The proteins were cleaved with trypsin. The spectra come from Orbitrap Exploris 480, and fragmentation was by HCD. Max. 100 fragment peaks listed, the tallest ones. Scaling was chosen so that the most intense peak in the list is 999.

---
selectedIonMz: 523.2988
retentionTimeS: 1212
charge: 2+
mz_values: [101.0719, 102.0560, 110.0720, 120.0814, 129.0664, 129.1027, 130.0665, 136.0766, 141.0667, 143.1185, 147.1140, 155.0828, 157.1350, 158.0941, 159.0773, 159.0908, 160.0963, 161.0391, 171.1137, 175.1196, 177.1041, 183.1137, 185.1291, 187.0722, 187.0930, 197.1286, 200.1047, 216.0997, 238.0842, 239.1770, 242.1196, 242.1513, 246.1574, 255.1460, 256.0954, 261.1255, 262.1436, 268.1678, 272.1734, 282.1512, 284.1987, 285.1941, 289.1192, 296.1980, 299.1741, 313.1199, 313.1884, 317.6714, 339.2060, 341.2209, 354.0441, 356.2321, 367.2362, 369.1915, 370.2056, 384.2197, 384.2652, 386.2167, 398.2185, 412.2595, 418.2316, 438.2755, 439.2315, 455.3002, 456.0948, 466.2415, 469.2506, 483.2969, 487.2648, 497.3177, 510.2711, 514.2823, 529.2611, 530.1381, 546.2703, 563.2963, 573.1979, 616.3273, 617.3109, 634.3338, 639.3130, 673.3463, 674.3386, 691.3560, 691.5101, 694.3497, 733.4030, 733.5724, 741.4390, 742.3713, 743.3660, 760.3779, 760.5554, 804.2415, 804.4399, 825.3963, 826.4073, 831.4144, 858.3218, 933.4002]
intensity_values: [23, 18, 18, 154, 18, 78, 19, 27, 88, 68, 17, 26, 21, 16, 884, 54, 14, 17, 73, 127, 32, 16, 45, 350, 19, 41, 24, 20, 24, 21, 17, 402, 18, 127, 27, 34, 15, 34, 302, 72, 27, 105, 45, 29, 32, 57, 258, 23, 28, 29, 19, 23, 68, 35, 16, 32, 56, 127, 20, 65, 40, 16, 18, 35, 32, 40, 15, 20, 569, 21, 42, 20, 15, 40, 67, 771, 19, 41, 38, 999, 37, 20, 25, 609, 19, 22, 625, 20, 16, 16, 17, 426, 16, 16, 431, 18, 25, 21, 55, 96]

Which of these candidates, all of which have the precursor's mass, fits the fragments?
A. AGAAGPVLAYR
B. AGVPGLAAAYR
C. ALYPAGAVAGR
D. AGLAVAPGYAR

Candidate D. Matched ions (b and y): 3 for A, 2 for B, 2 for C and 14 for D.

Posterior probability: 99%
Interpreted peaks:
101.0719: a2+
129.0664: b2+
136.0766: Imm-Y
143.1185: internal GL-CO
155.0828: internal PG
157.1350: internal LA-CO
158.0941: y1-NH3+
171.1137: internal GL
175.1196: y1+
185.1291: internal LA
242.1513: b3+
246.1574: y2+
268.1678: internal VAP
282.1512: y5++
284.1987: internal LAV
285.1941: a4+
313.1884: b4+
317.6714: y6++
339.2060: internal AVAP
341.2209: internal GLAV
384.2652: a5+
412.2595: b5+
455.3002: a6+
466.2415: y4+
483.2969: b6+
546.2703: y5-NH3+
563.2963: y5+
617.3109: y6-NH3+
634.3338: y6+
733.4030: y7+
804.4399: y8+